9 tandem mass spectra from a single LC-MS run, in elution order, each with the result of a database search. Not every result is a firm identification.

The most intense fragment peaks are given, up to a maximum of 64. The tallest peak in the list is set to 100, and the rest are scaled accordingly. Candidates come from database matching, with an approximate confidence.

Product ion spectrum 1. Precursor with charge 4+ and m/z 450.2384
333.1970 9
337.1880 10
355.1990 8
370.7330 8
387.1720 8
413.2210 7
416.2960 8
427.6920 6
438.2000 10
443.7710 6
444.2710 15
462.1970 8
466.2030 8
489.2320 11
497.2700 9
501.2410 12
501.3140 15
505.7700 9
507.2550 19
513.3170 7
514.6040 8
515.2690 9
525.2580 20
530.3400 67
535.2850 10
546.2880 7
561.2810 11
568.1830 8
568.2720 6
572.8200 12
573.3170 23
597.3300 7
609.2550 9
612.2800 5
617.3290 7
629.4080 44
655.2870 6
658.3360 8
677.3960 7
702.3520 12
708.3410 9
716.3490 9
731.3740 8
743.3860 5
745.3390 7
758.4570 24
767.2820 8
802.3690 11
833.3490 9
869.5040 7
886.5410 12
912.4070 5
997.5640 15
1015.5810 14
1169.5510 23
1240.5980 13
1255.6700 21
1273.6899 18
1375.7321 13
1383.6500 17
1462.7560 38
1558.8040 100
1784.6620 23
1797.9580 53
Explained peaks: b3 = 337.19, y3 = 416.30, y8++ = 443.77, a5 = 497.27, b5-H2O = 507.26, y5-NH3 = 513.32, b5 = 525.26, y5 = 530.34, y10++ = 572.82, y6 = 629.41, y13++ = 731.37, y7 = 758.46, y8-NH3 = 869.50, y8 = 886.54, b8 = 912.41, y9-H2O = 997.56, y9 = 1015.58, b10 = 1169.55, y11-H2O = 1255.67, y11 = 1273.69, y14 = 1558.80
Top hit: (pyro)-EKPSTEEEKEVGGLRK (moderate)

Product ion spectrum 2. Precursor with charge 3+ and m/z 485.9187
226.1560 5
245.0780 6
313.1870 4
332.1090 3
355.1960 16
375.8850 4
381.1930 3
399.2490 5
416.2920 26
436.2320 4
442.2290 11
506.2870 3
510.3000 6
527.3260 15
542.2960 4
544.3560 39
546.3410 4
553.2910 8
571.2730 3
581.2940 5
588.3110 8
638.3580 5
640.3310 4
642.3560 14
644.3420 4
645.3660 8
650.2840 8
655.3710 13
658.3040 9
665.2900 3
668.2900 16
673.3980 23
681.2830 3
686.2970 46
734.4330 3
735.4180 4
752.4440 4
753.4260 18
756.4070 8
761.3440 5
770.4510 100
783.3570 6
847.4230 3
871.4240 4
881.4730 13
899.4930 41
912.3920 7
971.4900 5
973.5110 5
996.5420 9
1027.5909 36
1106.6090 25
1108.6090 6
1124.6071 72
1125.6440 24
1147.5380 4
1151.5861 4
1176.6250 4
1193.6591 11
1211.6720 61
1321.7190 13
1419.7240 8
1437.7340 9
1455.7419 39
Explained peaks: int(PK) = 226.16, b2 = 245.08, int(SPK) = 313.19, b3 = 332.11, int(PKE) = 355.20, int(ESPK) = 442.23, y4-NH3 = 527.33, y4 = 544.36, int(PKEPE) = 581.29, a6 = 658.30, b6-H2O = 668.29, y5 = 673.40, b6 = 686.30, y6-H2O = 752.44, y6-NH3 = 753.43, y6 = 770.45, b7 = 783.36, y7 = 899.49, b8 = 912.39, y8 = 1027.59, y10-H2O = 1193.66, y10 = 1211.67, prec = 1455.74
Top hit: (fo)-SESPKEPEQLRK (high)
Elemental formula: C61H102N18O23; Precursor error: -1.5 ppm; Backbone bonds with an ion: 7 of 11; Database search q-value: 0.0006; From protein: Heterogeneous nuclear ribonucleoprotein A1 (Hnrnpa1, P49312)

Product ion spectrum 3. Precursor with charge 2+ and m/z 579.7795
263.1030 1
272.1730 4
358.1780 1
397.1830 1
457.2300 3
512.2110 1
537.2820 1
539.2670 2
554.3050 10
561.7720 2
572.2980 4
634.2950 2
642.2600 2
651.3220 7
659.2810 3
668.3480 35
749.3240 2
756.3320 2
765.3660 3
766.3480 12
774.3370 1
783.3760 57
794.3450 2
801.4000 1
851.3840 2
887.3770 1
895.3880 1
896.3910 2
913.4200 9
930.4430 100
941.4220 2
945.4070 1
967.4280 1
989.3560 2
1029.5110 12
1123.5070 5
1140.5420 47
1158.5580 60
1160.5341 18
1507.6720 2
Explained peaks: int(FD) = 263.10, y2 = 272.17, b3-H2O = 358.18, int(ND(-h2o)GK) = 397.18, y5-NH3 = 537.28, y5 = 554.31, y6-NH3 = 651.32, y6 = 668.35, y7-H2O = 765.37, y7-NH3 = 766.35, y7 = 783.38, y8-NH3 = 913.42, y8 = 930.44, y9 = 1029.51, prec = 1158.56
Top hit: EVFDND(-h2o)GKPR (moderate)

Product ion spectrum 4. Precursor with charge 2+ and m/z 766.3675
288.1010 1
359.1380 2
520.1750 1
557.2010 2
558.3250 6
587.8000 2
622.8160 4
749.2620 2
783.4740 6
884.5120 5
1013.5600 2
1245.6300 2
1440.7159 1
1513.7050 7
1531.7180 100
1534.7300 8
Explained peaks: b2 = 288.10, b3 = 359.14, y6 = 558.33, y12++ = 622.82, b6 = 749.26, y8 = 783.47, y9 = 884.51, y10 = 1013.56, prec = 1531.72
Top hit: (fo)-C(cam)VAC(cam)ETPKPGTGVK (low)

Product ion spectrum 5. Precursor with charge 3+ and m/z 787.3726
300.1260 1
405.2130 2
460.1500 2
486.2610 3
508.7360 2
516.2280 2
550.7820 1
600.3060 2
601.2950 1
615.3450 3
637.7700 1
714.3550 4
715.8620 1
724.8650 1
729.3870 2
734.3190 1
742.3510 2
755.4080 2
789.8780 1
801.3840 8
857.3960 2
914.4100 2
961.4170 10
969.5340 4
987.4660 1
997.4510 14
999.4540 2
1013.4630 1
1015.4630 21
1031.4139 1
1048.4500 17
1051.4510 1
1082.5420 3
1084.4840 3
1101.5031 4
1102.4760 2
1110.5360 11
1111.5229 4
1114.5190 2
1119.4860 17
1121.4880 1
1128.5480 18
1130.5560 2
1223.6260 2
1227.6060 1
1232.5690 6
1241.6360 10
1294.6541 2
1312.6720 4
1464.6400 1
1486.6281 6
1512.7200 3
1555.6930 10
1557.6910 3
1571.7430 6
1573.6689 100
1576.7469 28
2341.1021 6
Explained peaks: y5 = 600.31, y6 = 714.36, y7 = 801.38, b7 = 857.40, b8 = 914.41, y8 = 961.42, a9 = 987.47, b9-H2O = 997.45, b9 = 1015.46, y9-NH3 = 1031.41, y9 = 1048.45, b10-H2O = 1110.54, b10-NH3 = 1111.52, y10 = 1119.49, b10 = 1128.55, b11-H2O = 1223.63, y11 = 1232.57, b11 = 1241.64, b12-H2O = 1294.65, b12 = 1312.67
Top hit: M(ox)VRPNQDGTLIASC(cam)SND(-h2o)QTVR (low); or MVRP(ox)NQDGTLIASC(cam)SND(-h2o)QTVR (very low); or M(ox)VRPNQDGTLIASC(cam)SNDQT(-h2o)VR (very low)
From protein: Platelet-activating factor acetylhydrolase IB subunit beta (Pafah1b1, P63005)

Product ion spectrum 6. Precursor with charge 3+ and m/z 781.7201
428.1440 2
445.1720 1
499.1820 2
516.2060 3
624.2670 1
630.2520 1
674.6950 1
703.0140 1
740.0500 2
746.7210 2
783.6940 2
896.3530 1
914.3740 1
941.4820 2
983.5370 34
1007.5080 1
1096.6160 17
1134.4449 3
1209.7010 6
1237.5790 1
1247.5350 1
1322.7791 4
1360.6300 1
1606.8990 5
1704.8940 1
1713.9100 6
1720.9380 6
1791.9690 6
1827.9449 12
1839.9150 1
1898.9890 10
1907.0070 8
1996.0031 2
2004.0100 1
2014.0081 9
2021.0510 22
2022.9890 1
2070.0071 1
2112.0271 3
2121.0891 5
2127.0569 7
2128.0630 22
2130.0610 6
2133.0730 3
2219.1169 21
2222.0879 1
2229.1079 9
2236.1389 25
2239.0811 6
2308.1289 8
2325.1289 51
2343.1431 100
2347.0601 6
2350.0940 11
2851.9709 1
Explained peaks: no ion series assigned
Top hit: unassigned

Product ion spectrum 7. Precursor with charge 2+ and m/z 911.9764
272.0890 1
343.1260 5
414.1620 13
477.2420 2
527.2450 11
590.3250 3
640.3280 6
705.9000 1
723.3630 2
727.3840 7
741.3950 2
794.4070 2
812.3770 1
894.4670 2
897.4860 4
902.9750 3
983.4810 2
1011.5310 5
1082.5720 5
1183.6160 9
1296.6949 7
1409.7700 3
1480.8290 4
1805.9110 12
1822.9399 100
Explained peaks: b2 = 272.09, b3 = 343.13, b4 = 414.16, y4 = 477.24, b5 = 527.25, y5 = 590.33, b6 = 640.33, b7-H2O = 723.36, y6 = 727.38, b8-H2O = 794.41, y8 = 897.49, prec-H2O++ = 902.98, b10 = 983.48, y9 = 1011.53, y10 = 1082.57, y11 = 1183.62, y12 = 1296.69, y13 = 1409.77, y14 = 1480.83, prec = 1822.94
Top hit: (fo)-ENAALLTANGLHLSQSR (high)
Elemental formula: C76H127N25O27; Precursor error: +2.7 ppm; Backbone bonds with an ion: 12 of 16; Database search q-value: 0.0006; From protein: Synaptopodin (Synpo, Q8CC35)

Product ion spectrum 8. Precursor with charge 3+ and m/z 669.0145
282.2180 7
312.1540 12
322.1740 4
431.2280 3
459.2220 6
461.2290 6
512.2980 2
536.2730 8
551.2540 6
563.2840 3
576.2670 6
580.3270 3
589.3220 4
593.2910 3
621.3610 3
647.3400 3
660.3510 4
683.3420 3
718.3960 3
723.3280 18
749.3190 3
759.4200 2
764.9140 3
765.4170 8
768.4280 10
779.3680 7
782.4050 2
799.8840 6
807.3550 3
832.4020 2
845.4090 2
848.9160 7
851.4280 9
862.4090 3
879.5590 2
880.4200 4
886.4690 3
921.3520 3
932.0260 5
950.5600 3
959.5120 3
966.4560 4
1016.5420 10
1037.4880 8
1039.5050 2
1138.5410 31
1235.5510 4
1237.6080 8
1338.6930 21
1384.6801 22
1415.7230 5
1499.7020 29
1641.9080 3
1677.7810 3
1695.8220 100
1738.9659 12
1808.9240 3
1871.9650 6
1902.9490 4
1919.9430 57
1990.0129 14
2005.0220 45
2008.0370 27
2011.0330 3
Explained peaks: a3 = 282.22, int(PVD) = 312.15, int(PVDF) = 459.22, y4 = 461.23, y5 = 576.27, b6 = 621.36, y6 = 723.33, b7 = 768.43, y14++ = 799.88, y7 = 851.43, y8 = 966.46, y9 = 1037.49, y10 = 1138.54, y11 = 1237.61, y12 = 1384.68, y13 = 1499.70, y15 = 1695.82, y16 = 1808.92, prec = 2005.02
Top hit: IT(-h2o)LPVDFVTADKFDENAK (high)
Elemental formula: C92H141N21O29; Precursor error: +0.6 ppm; Backbone bonds with an ion: 13 of 17; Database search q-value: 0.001; From protein: Phosphoglycerate kinase 1 (Pgk1, P09411)

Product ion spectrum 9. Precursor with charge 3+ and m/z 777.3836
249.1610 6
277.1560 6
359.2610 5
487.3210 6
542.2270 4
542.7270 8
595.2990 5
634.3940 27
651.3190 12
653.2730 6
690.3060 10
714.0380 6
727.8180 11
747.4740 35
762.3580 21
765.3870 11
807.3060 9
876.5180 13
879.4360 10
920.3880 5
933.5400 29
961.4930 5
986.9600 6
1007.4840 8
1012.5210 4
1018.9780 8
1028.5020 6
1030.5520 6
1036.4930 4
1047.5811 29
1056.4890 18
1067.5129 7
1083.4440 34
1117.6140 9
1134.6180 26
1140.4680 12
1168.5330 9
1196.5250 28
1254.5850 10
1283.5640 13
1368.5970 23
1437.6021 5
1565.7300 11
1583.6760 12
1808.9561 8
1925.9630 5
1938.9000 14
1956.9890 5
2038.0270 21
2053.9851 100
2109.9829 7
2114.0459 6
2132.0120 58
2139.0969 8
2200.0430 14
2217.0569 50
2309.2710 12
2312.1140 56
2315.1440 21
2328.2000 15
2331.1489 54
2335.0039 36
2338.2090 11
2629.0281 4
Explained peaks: a2 = 249.16, b2 = 277.16, y3 = 359.26, y4 = 487.32, b9++ = 542.23, y5 = 634.39, b12-H2O++ = 690.31, b13++ = 727.82, y6 = 747.47, y7 = 876.52, b8 = 920.39, y8 = 933.54, y18-NH3++ = 1018.98, y9-NH3 = 1030.55, y9 = 1047.58, b9 = 1083.44, y10 = 1134.62, a10 = 1168.53, b10 = 1196.53, b11 = 1283.56, b13-NH3 = 1437.60, b14 = 1583.68, y17 = 1956.99, y18 = 2053.99, y19-NH3 = 2200.04, y19 = 2217.06
Top hit: IYD(-h2o)MDKDGYISNGELFQVLK (very low); or IYDMD(-h2o)KDGYISNGELFQVLK (very low); or IYDMDKD(-h2o)GYISNGELFQVLK (very low)
From protein: Calcineurin subunit B type 1 (Ppp3r1, Q63810)

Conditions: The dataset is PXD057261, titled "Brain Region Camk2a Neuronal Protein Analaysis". The material is from Mus musculus. The sample: extract: BONCAT-labelled protein enrichment (DBCO beads). Cleaved with trypsin. The data come from timsTOF Pro.